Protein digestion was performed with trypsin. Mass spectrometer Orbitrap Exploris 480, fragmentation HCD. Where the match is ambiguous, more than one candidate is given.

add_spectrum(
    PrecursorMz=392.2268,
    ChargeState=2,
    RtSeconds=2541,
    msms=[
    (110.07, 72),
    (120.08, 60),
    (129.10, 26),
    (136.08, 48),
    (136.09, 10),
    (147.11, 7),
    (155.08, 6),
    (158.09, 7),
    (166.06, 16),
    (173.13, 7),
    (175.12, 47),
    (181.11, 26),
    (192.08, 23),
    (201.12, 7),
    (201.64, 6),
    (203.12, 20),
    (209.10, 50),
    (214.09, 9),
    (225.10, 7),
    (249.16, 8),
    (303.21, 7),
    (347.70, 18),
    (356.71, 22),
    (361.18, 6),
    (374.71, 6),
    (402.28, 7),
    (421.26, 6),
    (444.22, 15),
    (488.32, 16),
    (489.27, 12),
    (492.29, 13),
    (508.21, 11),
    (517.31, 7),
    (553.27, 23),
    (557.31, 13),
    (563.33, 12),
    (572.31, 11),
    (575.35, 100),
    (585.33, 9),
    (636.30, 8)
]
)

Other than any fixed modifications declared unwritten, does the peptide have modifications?
No, there is none to report.

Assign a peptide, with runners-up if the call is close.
{"AHSLSIR": "high"}

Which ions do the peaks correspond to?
{"175.12": "y1 +R", "488.32": "y4 +LSI", "575.35": "y5 +S", "356.71": "y6^2 +H", "209.10": "b2 +AH", "158.09": "y1-17", "347.70": "y6-18^2", "181.11": "a2", "173.13": "SL-28 internal", "201.12": "SL internal", "225.10": "HS internal", "110.07": "immonium H"}

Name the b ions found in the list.
b2.

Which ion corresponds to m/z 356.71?
Assignment for m/z 356.71: y6^2, i.e. the last 6 residues (HSLSIR), charge 2+.